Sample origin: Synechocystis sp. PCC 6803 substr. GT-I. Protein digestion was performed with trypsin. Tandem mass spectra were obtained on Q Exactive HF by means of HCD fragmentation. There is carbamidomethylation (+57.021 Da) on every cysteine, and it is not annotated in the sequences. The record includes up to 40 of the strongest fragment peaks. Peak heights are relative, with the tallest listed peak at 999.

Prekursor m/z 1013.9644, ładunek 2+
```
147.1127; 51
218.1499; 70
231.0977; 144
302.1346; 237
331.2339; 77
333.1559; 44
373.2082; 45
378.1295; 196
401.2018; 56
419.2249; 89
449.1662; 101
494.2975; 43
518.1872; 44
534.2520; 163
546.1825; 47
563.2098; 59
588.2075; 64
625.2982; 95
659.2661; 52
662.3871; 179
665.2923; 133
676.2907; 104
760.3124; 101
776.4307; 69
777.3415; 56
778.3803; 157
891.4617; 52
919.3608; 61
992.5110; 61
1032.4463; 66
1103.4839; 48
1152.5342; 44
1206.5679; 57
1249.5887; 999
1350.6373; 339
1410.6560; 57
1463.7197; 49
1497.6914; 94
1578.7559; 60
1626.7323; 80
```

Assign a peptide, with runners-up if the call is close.
TEAVESGFDEAILMN(+0.98)SQGK 0.98

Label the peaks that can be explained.
302.1346 = b(3), 534.2520 = y(5), 778.3803 = y(7), 231.0977 = b(2), 665.2923 = y(6), 449.1662 = GFDE internal, 1497.6914 = y(14), 419.2249 = y(4), 1626.7323 = y(15), 1206.5679 = y(11), 1410.6560 = y(13), 401.2018 = b(4), 891.4617 = y(8), 147.1127 = y(1), 373.2082 = a(4)